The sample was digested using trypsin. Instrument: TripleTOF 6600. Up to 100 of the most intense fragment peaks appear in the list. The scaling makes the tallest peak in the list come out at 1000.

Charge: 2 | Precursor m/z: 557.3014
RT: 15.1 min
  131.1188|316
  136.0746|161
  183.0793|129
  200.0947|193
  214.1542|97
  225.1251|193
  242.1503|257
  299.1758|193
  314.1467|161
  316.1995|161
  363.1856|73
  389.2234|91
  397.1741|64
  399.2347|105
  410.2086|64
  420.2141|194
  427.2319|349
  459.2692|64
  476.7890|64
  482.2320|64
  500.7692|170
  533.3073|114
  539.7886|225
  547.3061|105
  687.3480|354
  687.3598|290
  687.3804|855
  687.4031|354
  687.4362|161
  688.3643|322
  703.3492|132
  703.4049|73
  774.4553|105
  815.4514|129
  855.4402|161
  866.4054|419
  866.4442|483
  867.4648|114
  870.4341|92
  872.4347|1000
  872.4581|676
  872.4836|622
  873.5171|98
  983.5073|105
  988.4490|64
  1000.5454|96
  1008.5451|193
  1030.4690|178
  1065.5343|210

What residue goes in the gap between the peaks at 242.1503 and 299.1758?
Delta = 57.0255; match: glycine (G) (residue mass 57.0215).

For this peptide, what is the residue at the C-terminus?
That is arginine (R).

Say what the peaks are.
420.2141 [y4] | 533.3073 [y5 +L] | 687.3804 [y7 +PG] | 815.4514 [y8 +Q] | 872.4581 [y9 +G] | 500.7692 [y10^2 +Q] | 242.1503 [b2 +LQ] | 299.1758 [b3 +G] | 427.2319 [b4 +Q] | 855.4402 [y9-17] | 983.5073 [y10-17] | 225.1251 [b2-17] | 410.2086 [b4-17] | 214.1542 [a2] | 399.2347 [a4] | 314.1467 [int(QGQ)]

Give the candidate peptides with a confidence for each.
LQGQPGLGSTR (confidence 99%)

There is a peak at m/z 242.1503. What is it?
The ion at m/z 242.1503 is b2, corresponding to the first 2 residues (LQ), charge 1+.

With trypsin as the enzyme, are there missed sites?
None were missed.

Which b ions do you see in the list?
b2, b3 and b4.

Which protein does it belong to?
RING-type E3 ubiquitin transferase (X801_10651, A0A1S8WGK0), residues 33 to 43.